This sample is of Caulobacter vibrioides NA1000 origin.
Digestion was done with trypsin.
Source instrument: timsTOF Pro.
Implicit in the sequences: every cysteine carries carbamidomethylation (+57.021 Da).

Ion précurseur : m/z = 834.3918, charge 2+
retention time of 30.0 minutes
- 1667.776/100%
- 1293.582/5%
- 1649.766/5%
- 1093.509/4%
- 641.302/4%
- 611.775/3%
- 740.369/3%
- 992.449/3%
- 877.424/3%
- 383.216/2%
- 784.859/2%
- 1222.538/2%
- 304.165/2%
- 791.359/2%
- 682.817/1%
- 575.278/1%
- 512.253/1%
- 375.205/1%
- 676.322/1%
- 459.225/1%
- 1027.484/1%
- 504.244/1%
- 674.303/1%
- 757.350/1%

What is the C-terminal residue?
Arginine (R).

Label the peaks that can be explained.
* 304.17 = b3
* 375.21 = b4
* 383.22 = y3
* 512.25 = y4
* 575.28 = b6
* 611.78 = y10++
* 641.30 = y5
* 674.30 = y12-NH3++
* 676.32 = b7
* 682.82 = y12++
* 740.37 = y6
* 784.86 = y14++
* 791.36 = b8
* 877.42 = y7
* 992.45 = y8
* 1027.48 = b10
* 1093.51 = y9
* 1222.54 = y10
* 1293.58 = y11
* 1667.78 = p

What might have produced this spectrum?
1) VGFAAETDHVEEHAR | almost certain, 99%

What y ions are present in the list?
y3, y4, y5, y6, y7, y8, y9, y10, y11, y12 and y14.

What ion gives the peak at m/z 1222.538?
For m/z 1222.538, the assignment is y10: the last 10 residues (ETDHVEEHAR), charge 1+.